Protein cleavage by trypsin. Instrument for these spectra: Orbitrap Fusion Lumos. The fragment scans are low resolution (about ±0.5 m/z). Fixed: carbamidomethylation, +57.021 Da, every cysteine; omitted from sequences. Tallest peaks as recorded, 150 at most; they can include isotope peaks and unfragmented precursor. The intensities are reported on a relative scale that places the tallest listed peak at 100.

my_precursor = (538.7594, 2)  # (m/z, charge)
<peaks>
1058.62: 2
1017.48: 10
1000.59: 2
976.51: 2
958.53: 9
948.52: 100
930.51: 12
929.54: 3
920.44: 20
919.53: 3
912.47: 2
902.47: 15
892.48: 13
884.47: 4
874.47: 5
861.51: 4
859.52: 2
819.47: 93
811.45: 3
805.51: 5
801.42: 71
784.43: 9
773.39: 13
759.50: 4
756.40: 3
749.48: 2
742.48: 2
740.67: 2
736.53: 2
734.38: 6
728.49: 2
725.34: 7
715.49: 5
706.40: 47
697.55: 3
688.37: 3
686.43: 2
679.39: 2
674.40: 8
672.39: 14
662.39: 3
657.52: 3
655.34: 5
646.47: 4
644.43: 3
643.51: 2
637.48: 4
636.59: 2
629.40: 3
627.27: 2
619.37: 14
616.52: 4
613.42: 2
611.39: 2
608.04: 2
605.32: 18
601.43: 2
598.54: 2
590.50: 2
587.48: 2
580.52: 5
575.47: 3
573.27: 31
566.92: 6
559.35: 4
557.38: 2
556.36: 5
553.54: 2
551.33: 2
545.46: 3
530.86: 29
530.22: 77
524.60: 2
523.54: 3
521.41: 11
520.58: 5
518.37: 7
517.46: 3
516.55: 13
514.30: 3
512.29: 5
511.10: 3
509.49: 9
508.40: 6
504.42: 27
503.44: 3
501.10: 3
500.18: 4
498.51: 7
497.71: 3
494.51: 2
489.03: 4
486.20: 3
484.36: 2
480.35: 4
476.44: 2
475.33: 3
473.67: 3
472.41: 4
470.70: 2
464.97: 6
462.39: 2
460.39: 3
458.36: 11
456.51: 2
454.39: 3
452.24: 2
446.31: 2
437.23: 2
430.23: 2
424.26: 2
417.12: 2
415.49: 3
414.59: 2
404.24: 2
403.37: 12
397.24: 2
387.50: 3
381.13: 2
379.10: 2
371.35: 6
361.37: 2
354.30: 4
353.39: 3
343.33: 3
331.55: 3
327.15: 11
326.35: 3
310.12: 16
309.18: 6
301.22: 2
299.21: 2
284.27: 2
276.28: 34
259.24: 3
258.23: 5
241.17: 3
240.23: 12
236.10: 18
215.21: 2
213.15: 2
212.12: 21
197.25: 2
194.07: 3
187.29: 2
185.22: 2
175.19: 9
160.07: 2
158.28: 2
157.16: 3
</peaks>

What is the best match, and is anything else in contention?
RWDDVETR (very strong)

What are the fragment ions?
175.19: y1 +R
276.28: y2 +T
504.42: y4 +VE
619.37: y5 +D
310.12: y5^2+
734.38: y6 +D
920.44: y7 +W
343.33: b2 +RW
458.36: b3 +D
573.27: b4 +D
672.39: b5 +V
801.42: b6 +E
902.47: b7 +T
157.16: y1-H2O
258.23: y2-H2O
655.34: b5-NH3
784.43: b6-NH3
884.47: b7-H2O
773.39: a6
530.22: precursor-H2O^2+